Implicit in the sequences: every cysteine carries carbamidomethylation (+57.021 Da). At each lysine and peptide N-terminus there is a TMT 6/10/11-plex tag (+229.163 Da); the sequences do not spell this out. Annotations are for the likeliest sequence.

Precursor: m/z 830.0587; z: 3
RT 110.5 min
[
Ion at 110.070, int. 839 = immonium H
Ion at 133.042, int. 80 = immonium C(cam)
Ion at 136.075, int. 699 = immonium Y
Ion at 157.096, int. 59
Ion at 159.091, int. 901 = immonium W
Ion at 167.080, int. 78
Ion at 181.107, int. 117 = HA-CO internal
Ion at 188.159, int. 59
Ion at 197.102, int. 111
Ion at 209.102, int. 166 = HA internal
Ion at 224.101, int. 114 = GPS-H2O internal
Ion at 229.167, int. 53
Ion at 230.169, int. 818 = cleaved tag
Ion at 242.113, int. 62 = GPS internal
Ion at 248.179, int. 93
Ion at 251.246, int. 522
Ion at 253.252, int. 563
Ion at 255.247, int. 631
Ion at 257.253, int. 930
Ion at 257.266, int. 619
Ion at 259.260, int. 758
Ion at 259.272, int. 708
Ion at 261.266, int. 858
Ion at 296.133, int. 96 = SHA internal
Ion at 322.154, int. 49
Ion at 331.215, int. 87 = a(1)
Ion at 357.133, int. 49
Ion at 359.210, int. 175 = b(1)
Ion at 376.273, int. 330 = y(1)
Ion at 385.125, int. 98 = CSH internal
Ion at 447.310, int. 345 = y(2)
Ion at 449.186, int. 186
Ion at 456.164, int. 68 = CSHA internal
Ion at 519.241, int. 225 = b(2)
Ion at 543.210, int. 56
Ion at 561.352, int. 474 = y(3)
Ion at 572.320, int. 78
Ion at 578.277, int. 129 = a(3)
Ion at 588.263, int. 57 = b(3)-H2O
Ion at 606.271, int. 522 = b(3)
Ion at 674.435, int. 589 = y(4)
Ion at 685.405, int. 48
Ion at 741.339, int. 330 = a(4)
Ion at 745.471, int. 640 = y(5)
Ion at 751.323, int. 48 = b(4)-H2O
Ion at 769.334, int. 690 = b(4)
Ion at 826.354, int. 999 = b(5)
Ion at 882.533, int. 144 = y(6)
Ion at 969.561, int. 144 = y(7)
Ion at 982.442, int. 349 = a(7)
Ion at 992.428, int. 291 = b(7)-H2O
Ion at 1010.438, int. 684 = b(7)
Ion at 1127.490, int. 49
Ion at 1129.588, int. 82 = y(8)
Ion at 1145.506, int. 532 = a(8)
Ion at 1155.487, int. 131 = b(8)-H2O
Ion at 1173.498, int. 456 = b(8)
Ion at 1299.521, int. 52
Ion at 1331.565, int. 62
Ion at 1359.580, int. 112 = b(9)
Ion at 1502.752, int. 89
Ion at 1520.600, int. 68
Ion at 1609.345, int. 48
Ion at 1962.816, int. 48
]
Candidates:
  ECSYGPSYWCSHALNAK | 0.99
Modifications: only the fixed ones
Theoretical neutral mass: 2487.1717 Da
Intensity explained: 65%
Cleavages seen: 15 of 16
Observed mass: 2487.154 Da

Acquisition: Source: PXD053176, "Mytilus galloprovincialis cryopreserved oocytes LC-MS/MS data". Sample species: Mytilus galloprovincialis. Experimental condition: material: oocytes; multiplexed conditions: seawater control, DMSO 1.5 M, ethylene glycol 1.5 M, each cryoprotectant with flash freezing or monitored slow freezing; fraction: 7. Cleaved with trypsin. Instrument for these spectra: LTQ Orbitrap Elite.